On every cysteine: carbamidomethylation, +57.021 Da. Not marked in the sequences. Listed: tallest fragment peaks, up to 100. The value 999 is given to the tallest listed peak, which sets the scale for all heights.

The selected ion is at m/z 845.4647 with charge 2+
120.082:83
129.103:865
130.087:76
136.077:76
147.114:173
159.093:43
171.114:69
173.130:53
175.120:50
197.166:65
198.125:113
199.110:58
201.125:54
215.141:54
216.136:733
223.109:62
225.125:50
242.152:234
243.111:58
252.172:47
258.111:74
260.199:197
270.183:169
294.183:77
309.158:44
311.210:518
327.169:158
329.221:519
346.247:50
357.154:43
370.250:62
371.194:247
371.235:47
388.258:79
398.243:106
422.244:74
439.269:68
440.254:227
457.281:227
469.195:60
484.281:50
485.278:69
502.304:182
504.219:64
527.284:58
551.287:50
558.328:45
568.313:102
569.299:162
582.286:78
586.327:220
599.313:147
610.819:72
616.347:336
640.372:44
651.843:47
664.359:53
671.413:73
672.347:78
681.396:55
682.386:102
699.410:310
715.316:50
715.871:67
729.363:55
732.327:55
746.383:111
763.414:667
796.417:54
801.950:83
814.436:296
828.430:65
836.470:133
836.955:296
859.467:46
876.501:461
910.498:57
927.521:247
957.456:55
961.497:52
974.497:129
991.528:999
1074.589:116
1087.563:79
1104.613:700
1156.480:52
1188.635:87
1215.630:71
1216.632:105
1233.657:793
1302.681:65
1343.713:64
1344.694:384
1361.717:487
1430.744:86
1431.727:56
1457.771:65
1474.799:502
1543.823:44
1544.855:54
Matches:
  SKLQEIDIFNNQLK [confident, 99%]
Modifications: none
Formula: C75H124N20O24
Mass error: +3.0 ppm
Explained intensity: 84%
Backbone bonds with an ion: 13 of 13
Species: Homo sapiens
Matched peaks: 991.528 = y8, 129.103 = y1-H2O, 1233.657 = y10, 216.136 = b2, 1104.613 = y9, 763.414 = y6, 329.221 = b3, 311.210 = b3-H2O, 1474.799 = y12, 1361.717 = y11, 876.501 = y7, 1344.694 = y11-NH3, 616.347 = y5, 699.410 = b6, 836.955 = precursor-NH3^2+, 814.436 = b7, 371.194 = internal LQE, 927.521 = b8, 242.152 = internal LQ, 457.281 = b4, 440.254 = b4-NH3, 586.327 = b5, 260.199 = y2, 502.304 = y4, 147.114 = y1, 569.299 = b5-NH3, 599.313 = y5-NH3, 836.470 = precursor-H2O^2+, 974.497 = y8-NH3, 1074.589 = b9, 198.125 = b2-H2O, 746.383 = y6-NH3, 1216.632 = y10-NH3, 682.386 = b6-NH3, 568.313 = b5-H2O, 1188.635 = b10, 1430.744 = b12, 120.082 = immonium F, 801.950 = y13^2+, 388.258 = y3, 130.087 = y1-NH3, 258.111 = internal QE, 671.413 = a6, 485.278 = y4-NH3, 439.269 = b4-H2O, 715.871 = b12^2+, 1457.771 = y12-NH3, 1302.681 = b11, 1343.713 = y11-H2O, 370.250 = y3-H2O, 243.111 = internal NQ, 199.110 = b2-NH3, 910.498 = b8-NH3, 681.396 = b6-H2O, 484.281 = internal LQEI, 371.235 = y3-NH3, 651.843 = b11^2+, 859.467 = y7-NH3, 558.328 = a5, 1543.823 = b13, 357.154 = internal NNQ

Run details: The sample is from Homo sapiens. The enzyme used for digestion was trypsin. Ion dissociation was performed by HCD.